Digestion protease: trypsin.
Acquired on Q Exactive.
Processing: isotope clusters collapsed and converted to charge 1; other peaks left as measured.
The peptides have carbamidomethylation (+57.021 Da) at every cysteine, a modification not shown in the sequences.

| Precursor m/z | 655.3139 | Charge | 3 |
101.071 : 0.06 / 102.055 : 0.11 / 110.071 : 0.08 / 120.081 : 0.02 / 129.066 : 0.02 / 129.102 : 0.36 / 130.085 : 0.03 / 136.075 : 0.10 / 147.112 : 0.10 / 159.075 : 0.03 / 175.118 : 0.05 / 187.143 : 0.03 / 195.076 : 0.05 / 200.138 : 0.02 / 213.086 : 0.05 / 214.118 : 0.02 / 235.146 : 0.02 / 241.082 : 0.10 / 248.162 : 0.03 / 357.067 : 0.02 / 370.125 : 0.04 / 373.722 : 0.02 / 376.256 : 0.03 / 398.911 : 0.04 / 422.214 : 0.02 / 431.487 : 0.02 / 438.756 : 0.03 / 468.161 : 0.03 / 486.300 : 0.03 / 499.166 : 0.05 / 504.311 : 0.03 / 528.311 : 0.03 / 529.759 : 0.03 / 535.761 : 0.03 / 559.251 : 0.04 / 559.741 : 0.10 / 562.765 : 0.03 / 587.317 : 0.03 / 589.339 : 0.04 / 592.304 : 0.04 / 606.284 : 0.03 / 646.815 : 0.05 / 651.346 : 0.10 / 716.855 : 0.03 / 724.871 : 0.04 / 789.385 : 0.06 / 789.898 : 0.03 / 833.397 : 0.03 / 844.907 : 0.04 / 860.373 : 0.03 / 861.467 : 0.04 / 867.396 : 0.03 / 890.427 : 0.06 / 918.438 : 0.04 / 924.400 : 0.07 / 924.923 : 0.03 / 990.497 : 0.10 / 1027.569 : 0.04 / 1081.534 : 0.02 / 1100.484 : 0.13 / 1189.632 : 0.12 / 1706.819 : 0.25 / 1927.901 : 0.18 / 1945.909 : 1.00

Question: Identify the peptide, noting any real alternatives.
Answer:
- QEEEMQAKEDELQKTK	99%

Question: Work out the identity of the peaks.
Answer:
m/z 147.112: y1
m/z 248.162: y2
m/z 376.256: y3
m/z 504.311: y4
m/z 373.722: y6^2+
m/z 861.467: y7
m/z 990.497: y8
m/z 1189.632: y10
m/z 724.871: y12^2+
m/z 789.385: y13^2+
m/z 1706.819: y14
m/z 918.438: y15^2+
m/z 129.102: y1-18
m/z 130.085: y1-17
m/z 486.300: y4-18
m/z 844.907: y14-18^2+
m/z 241.082: b2-17
m/z 370.125: b3-17
m/z 499.166: b4-17
m/z 101.071: a1
m/z 102.055: immonium E

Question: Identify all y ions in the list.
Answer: y1, y2, y3, y4, y6, y7, y8, y10, y12, y13, y14 and y15.

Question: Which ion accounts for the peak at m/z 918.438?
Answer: m/z 918.438 is assigned as y15^2+, that is, the last 15 residues (EEEMQAKEDELQKTK), charge 2+.